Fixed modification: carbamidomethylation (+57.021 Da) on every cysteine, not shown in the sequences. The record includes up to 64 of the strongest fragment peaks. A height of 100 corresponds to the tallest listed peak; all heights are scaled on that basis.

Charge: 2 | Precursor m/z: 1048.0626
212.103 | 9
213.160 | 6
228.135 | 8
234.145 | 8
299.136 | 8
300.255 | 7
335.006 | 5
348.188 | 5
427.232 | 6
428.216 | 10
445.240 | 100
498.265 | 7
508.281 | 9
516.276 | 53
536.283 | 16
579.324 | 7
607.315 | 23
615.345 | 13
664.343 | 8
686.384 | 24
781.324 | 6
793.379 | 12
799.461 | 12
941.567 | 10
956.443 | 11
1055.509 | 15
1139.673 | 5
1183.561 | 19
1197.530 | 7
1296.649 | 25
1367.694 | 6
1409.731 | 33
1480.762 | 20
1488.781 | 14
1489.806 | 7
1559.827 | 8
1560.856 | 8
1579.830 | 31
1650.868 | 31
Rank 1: VLADHAGEYVQLIAVAPNSK (0.99)
Modifications: none | Molecular formula: C94H151N25O29 | Calculated mass: 2094.1110 Da | Precursor mass error: -0.1 ppm | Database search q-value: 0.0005 | From protein: Carboxysome assembly protein CcmM (ccmM, O30711) | Protein positions: 284-303
Fragment matches: y2 (234.145) | y3 (348.188) | y4 (445.240) | y5 (516.276) | y6 (615.345) | y7 (686.384) | y8 (799.461) | y11 (1139.673) | y14 (1488.781) | y15 (1559.827) | b2 (213.160) | b5 (536.283) | b6 (607.315) | b7 (664.343) | b8 (793.379) | b9 (956.443) | b10 (1055.509) | b11 (1183.561) | b12 (1296.649) | b13 (1409.731) | b14 (1480.762) | b15 (1579.830) | b16 (1650.868) | y4-H2O (427.232) | y4-NH3 (428.216) | y5-H2O (498.265) | a5 (508.281) | a6 (579.324) | internal PN (212.103) | internal VQ (228.135)

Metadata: Species in the dataset: Synechococcus sp. and Picosynechococcus sp. PCC 7002. Conditions of this sample: strain: PCC 7002; material: cells; medium: A+ medium, 37 °C, continuous light; treatment: biotin-phenol 2.5 mM 30 min then H2O2 10 mM 1 min (APEX2 labelling); extract: streptavidin enrichment of biotinylated proteins, on-bead trypsin digest. Proteolysis: trypsin. Spectra were acquired on Q Exactive HF-X. The peak lists were processed by MaxQuant, which moves fragments of known charge to their 1+ m/z.